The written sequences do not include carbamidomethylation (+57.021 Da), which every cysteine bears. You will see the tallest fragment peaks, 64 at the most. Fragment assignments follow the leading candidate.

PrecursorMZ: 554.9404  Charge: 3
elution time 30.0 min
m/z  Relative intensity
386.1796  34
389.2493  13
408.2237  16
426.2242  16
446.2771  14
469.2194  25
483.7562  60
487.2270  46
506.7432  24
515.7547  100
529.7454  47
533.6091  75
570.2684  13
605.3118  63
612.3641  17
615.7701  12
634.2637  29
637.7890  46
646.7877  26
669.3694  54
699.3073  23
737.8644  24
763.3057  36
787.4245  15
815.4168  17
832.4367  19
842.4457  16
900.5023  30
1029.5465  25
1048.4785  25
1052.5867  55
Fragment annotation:
  605.3118 y5
  787.4245 y7 +T[-18.0106]V
  900.5023 y8 +L
  1029.5465 y9 +E
  386.1796 b3 +RND
  487.2270 b4 +T
  634.2637 b5 +M[+15.9949]
  763.3057 b6 +E
  529.7454 b9^2 +LT[-18.0106]V
  637.7890 b11^2 +TD
  469.2194 b4-H2O
  570.2684 b5-CH4SO
  699.3073 b6-CH4SO
  533.6091 prec-CH4SO^3
Candidate peptides:
- RNDTM[+15.9949]ELT[-18.0106]VTDIEK | 75%
- RNDTM[+15.9949]ELTVTD[-18.0106]IEK | 10%
- anything else | 15%
Protein match: ATP synthase subunit delta, chloroplastic (ATPD, Q9SSS9)
Species: Arabidopsis thaliana
Observed mass: 1661.799 Da

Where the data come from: The sample originates from Arabidopsis thaliana. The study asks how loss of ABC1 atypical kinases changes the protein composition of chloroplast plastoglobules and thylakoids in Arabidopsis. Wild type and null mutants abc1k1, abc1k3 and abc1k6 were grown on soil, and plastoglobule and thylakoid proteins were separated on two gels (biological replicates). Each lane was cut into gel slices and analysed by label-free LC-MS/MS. The sample: strain: Col-0; time: 2.5 weeks growth; medium: soil, 16 hour photoperiod. Cleaved with trypsin. Measured on Q Exactive.